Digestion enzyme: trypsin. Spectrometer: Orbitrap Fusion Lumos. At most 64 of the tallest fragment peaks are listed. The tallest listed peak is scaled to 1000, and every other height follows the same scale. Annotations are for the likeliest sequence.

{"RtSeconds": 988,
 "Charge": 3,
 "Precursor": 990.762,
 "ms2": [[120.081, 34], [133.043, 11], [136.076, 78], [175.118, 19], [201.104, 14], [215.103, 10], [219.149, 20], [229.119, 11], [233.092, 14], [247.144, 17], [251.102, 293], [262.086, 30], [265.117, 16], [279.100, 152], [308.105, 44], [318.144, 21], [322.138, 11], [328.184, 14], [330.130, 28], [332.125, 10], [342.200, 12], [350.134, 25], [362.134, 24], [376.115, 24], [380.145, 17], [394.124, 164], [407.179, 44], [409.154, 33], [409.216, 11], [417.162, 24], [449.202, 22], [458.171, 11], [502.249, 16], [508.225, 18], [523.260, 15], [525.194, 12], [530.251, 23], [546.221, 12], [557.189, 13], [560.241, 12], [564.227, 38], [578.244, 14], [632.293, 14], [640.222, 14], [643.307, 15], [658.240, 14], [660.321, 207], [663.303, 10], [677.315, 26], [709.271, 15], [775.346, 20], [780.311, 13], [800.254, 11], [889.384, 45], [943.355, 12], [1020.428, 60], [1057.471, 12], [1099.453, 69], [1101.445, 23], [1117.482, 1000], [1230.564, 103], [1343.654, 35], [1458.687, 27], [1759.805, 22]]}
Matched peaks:
y9 1117.482
a2 251.102
y5 660.321
b3 394.124
b2 279.100
y10 1230.564
imm Y 136.076
y8 1020.428
y7 889.384
C(+57.02)F internal 308.105
y11 1343.654
imm F 120.081
TC(+57.02)F internal 409.154
TC(+57.02) internal 262.086
DVD internal 330.130
y12 1458.687
FSD internal 350.134
SDVD internal 417.162
DYT-H2O internal 362.134
b3-H2O 376.115
y15 1759.805
VFSD internal 449.202
FV-CO internal 219.149
y6 775.346
y1 175.118
TC(+57.02)FV internal 508.225
DYT internal 380.145
FV internal 247.144
YT internal 265.117
PMNDHN internal 709.271
y4 523.260
VDL internal 328.184
b5-H2O 640.222
b5 658.240
b4 557.189
DLI internal 342.200
b6-H2O 800.254
y3 409.216
imm C(cam) 133.043
DL internal 229.119
PMND internal 458.171
FSD-H2O internal 332.125
DV internal 215.103
Suggested sequence: DYDYTC(+57.02)FVFSDVDLIPMNDHNAYR - 0.99
Monoisotopic mass: 2969.2636 Da | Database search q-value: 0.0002